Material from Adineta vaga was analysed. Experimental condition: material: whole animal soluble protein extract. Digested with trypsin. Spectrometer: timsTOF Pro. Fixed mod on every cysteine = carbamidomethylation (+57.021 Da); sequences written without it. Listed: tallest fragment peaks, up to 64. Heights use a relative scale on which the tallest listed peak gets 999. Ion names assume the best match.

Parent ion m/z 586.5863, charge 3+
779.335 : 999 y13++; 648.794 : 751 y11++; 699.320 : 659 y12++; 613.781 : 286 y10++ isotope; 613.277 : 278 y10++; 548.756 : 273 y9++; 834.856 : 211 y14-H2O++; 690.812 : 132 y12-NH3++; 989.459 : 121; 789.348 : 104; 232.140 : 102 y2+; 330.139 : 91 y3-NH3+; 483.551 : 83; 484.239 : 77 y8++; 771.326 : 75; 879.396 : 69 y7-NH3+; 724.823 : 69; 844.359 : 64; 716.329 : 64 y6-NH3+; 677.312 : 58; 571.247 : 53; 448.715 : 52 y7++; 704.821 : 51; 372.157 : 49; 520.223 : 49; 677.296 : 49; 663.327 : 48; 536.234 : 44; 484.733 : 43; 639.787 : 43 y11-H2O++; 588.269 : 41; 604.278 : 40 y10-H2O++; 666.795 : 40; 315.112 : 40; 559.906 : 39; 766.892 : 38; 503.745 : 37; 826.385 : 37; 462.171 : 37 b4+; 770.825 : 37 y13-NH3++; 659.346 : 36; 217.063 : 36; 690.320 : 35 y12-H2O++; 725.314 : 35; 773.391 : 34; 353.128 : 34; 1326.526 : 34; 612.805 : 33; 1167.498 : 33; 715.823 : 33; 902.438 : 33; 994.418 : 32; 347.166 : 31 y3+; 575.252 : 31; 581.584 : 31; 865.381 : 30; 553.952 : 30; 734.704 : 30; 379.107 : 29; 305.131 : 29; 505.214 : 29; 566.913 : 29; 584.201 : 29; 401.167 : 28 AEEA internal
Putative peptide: AECTAEEAYRETDGR (prob. 99%)
Modifications: only the fixed ones
Calculated mass: 1756.7322 Da
Error: +2.7 ppm
Explained intensity: 69%
Bond coverage: 9 of 14
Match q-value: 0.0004
Neutral mass: 1756.737 Da
Order taken from the database: A1-E2, Y9-T12, G14-R15